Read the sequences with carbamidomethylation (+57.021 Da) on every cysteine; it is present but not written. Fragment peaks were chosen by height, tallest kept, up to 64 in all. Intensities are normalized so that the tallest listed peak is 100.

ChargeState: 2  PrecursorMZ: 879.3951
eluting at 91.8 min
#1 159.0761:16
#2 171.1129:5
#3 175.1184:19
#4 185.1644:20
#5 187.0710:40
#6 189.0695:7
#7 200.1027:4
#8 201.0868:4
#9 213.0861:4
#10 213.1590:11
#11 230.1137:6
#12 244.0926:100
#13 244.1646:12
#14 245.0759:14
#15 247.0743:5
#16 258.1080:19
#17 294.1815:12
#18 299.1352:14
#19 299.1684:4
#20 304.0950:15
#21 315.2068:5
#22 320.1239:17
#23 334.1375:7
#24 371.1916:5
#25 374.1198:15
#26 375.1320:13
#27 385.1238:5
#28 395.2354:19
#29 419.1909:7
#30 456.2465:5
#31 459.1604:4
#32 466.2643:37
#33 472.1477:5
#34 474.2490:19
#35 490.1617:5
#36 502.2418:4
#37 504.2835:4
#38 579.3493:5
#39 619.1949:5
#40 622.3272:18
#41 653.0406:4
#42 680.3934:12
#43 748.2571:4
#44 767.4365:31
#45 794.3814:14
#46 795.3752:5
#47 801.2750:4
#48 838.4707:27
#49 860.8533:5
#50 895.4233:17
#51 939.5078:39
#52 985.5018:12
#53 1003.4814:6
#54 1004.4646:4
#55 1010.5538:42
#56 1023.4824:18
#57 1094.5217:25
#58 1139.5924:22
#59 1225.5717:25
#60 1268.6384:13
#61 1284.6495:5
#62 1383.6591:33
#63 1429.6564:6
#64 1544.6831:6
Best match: DAGMDEEATASTIATFK (prob. 99%)
Theoretical neutral mass: 1756.7825 Da; Explained intensity: 60%; Cleavages seen: 14 of 16; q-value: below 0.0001; Organism: Ruegeria pomeroyi; Precursor neutral mass: 1756.776 Da; Residues whose order the peaks leave open: D1-A2, F16-K17
Fragment ions: 244.0926 b3; 1010.5538 y10; 187.0710 b2; 939.5078 y9; 466.2643 y4; 1383.6591 y13; 767.4365 y7; 838.4707 y8; 1139.5924 y11; 395.2354 y3; 159.0761 a2; 374.1198 int DEE; 304.0950 int GMD; 245.0759 int DE; 375.1320 b4; 1268.6384 y12; 680.3934 y6; 294.1815 y2; 189.0695 int GM; 490.1617 b5; 579.3493 y5; 619.1949 b6; 247.0743 int MD; 472.1477 b5-H2O; 801.2750 b8-H2O; 748.2571 b7; 201.0868 int EA
Probable co-eluting peptide: VIDGFMAQTGDVQYGR, charge 2, m/z 878.92; its peaks: 175.1184 y1; 213.1590 b2; 622.3272 y5; 794.3814 y7; 895.4233 y8; 1023.4824 y9; 1094.5217 y10; 1429.6564 y13; 1544.6831 y14

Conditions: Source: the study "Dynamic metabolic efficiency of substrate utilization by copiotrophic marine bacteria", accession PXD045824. Organisms in this study: Alteromonas macleodii and Ruegeria pomeroyi DSS-3. Experimental condition: strain: DSS-3; material: cells; medium: acetate. Digested with trypsin. What were the spectra measured on? Orbitrap Fusion.